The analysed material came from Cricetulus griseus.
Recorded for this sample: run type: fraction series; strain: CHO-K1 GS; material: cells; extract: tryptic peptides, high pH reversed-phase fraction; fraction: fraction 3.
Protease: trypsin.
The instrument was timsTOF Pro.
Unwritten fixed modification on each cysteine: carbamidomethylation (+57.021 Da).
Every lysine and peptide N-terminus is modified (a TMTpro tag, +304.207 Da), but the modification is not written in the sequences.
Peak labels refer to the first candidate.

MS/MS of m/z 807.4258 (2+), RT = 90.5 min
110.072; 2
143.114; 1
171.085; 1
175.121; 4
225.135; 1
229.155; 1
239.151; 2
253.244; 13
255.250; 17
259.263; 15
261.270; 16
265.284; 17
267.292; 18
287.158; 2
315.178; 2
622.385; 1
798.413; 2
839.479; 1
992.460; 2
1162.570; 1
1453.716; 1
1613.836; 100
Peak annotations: y1 +R 175.121, y10 992.460, y12 +AV 1162.570, b3 +FAV 622.385, prec-H2O 2+ 798.413, prec 1613.836
Peptide: FAVGTSGLGSEER
Confidence: high
Not ruled out: -
Chemical formula: C63[13C]7H113N17[15N]2O24; Monoisotopic mass: 1612.8381 Da; Bonds covered: 3 of 12; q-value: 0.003; Source protein: Hexosyltransferase (B3galt6, A0A061IHN4); Species: Cricetulus griseus; Observed mass: 1612.837 Da